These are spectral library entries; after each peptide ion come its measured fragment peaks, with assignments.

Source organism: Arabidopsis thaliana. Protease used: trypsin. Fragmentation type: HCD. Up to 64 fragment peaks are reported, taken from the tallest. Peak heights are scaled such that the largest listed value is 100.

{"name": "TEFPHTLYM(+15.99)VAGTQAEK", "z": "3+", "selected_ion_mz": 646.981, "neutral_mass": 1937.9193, "moz": [168.065, 171.112, 173.128, 175.118, 178.222, 178.241, 183.149, 185.091, 187.144, 199.181, 200.139, 201.088, 201.123, 203.102, 215.138, 219.115, 230.079, 231.097, 235.118, 240.135, 258.144, 269.124, 276.157, 287.135, 297.154, 347.192, 358.174, 461.234, 472.178, 475.251, 483.238, 576.294, 633.321, 678.344, 695.341, 704.357, 713.322, 718.375, 724.357, 732.858, 740.387, 749.376, 759.370, 793.373, 794.396, 803.421, 808.395, 826.406, 842.411, 871.471, 895.427, 906.424, 914.495, 950.466, 971.467, 976.533, 989.471, 1008.493, 1009.510, 1049.518, 1113.551, 1136.505, 1263.646, 1264.650], "I": [5, 3, 3, 9, 100, 16, 3, 6, 4, 5, 3, 3, 4, 20, 7, 4, 3, 16, 9, 5, 6, 4, 4, 4, 3, 8, 3, 3, 3, 5, 3, 5, 22, 3, 3, 29, 5, 6, 3, 4, 3, 4, 6, 4, 3, 15, 8, 8, 4, 3, 6, 6, 3, 4, 5, 4, 16, 6, 4, 6, 3, 9, 3, 3], "ann": ["", "", "", "", "", "", "", "", "", "", "", "", "", "a2", "", "", "", "b2", "", "", "y2-H2O", "int GTQ-H2O", "y2", "int GTQ", "", "y3", "int AGTQ", "", "", "y4", "int FPHT", "y5", "y6", "", "", "y7", "b6", "", "y13-NH3++", "", "", "", "", "", "", "y8", "b7-H2O", "b7", "", "", "", "", "", "y9", "b8-H2O", "", "b8", "", "", "y10-CH4SO", "", "b9", "", ""]}
Est. probability: 0.99

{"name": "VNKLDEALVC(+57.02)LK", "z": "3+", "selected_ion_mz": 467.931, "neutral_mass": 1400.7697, "moz": [129.102, 130.049, 130.085, 133.043, 147.112, 165.093, 169.096, 175.119, 178.226, 178.244, 183.149, 185.163, 186.126, 198.124, 199.180, 207.115, 208.386, 209.092, 211.143, 226.118, 229.119, 243.144, 246.127, 260.106, 260.196, 261.204, 274.122, 276.167, 298.140, 316.113, 321.191, 325.188, 330.021, 339.201, 342.210, 356.229, 373.191, 403.205, 413.226, 420.227, 429.197, 439.251, 442.240, 455.301, 471.258, 519.295, 528.255, 543.278, 570.329, 571.284, 589.345, 617.364, 627.320, 632.378, 686.994, 700.328, 703.413, 728.367, 821.464, 947.482, 962.474, 1060.560, 1077.490, 1265.120], "I": [27, 3, 7, 7, 10, 3, 4, 5, 100, 4, 14, 3, 3, 4, 5, 4, 2, 11, 5, 11, 7, 5, 9, 9, 13, 3, 4, 4, 3, 6, 4, 3, 6, 3, 3, 4, 12, 3, 20, 35, 6, 3, 5, 4, 6, 24, 13, 3, 3, 3, 4, 4, 10, 11, 3, 4, 9, 12, 4, 7, 6, 5, 7, 4], "ann": ["y1-H2O", "", "y1-NH3", "imm. C(cam)", "y1", "", "", "", "", "", "", "", "a2", "", "", "", "", "", "", "", "", "", "", "", "y2", "", "", "", "", "int DEA", "", "b3-NH3", "", "", "b3", "int NKL", "int LVC(+57.02)", "y3-NH3", "", "y3", "int LDEA", "", "b8++", "b4", "int NKLD", "y4", "", "", "b5", "", "", "", "", "y5", "", "", "y6", "", "", "y8", "", "y9", "", ""]}
Est. probability: 0.99

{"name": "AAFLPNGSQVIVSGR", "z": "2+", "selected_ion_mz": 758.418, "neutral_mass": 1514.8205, "moz": [129.102, 136.076, 141.102, 141.220, 143.081, 147.112, 175.118, 178.224, 178.242, 186.123, 196.735, 204.801, 211.145, 212.102, 227.125, 233.164, 245.128, 255.681, 269.125, 290.150, 302.147, 319.172, 332.193, 356.153, 375.236, 418.241, 484.211, 531.326, 548.299, 548.794, 557.306, 583.286, 630.395, 679.346, 682.359, 696.358, 717.378, 718.364, 741.431, 845.478, 880.426, 902.505, 1016.552, 1027.517, 1095.594, 1096.585, 1097.575, 1113.601, 1215.548, 1226.687], "I": [1, 2, 2, 1, 2, 1, 3, 47, 1, 1, 1, 1, 1, 3, 1, 3, 10, 1, 1, 24, 1, 6, 2, 1, 2, 5, 2, 6, 2, 2, 11, 4, 5, 1, 1, 2, 2, 1, 2, 4, 3, 11, 11, 2, 5, 7, 4, 100, 1, 5], "ann": ["", "", "", "", "b2", "", "y1", "", "", "", "", "", "int LP", "int PN", "", "", "", "", "int PNG", "b3", "y3-NH3", "y3", "", "int PNGS", "", "y4", "", "y5", "y11-H2O++", "y11-NH3++", "y11++", "int PNGSQV", "y6", "", "", "", "", "", "y7-NH3", "y8", "", "y9", "y10", "", "y11-H2O", "y11-NH3", "", "y11", "", "y12"]}
Est. probability: 0.99

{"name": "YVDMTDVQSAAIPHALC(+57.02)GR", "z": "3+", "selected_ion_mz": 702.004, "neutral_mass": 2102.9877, "moz": [159.091, 169.098, 175.119, 178.200, 178.208, 178.227, 187.144, 192.103, 197.127, 198.087, 199.180, 213.010, 215.104, 215.139, 217.082, 219.080, 223.016, 235.121, 235.144, 247.072, 255.170, 263.139, 288.203, 298.141, 324.193, 342.199, 348.126, 357.179, 368.098, 369.142, 378.168, 405.707, 461.237, 463.149, 516.212, 534.242, 548.285, 576.290, 587.337, 610.446, 685.394, 691.350, 722.344, 762.391, 793.387, 804.384, 810.405, 901.443, 923.486, 933.422, 948.496, 994.522, 1018.531, 1019.521, 1065.558, 1077.541, 1149.498, 1152.593, 1263.636, 1280.661, 1281.636, 1380.729], "I": [1, 1, 2, 2, 2, 100, 1, 1, 1, 1, 2, 1, 2, 1, 3, 2, 1, 2, 11, 2, 2, 3, 2, 2, 1, 2, 2, 1, 1, 2, 4, 4, 2, 2, 2, 1, 5, 3, 2, 2, 2, 3, 2, 5, 2, 2, 28, 5, 4, 4, 3, 5, 2, 2, 5, 2, 3, 7, 2, 5, 4, 2], "ann": ["", "", "y1", "", "", "", "", "", "", "", "", "", "", "", "", "", "", "", "a2", "", "", "b2", "", "", "", "", "", "y6++", "", "", "b3", "y7++", "", "int DMTD", "", "", "", "y5", "", "", "", "", "", "", "y7-NH3", "", "y7", "", "y8", "", "", "y9", "", "", "y10", "", "", "y11", "y12-NH3", "y12", "", ""]}
Est. probability: 0.99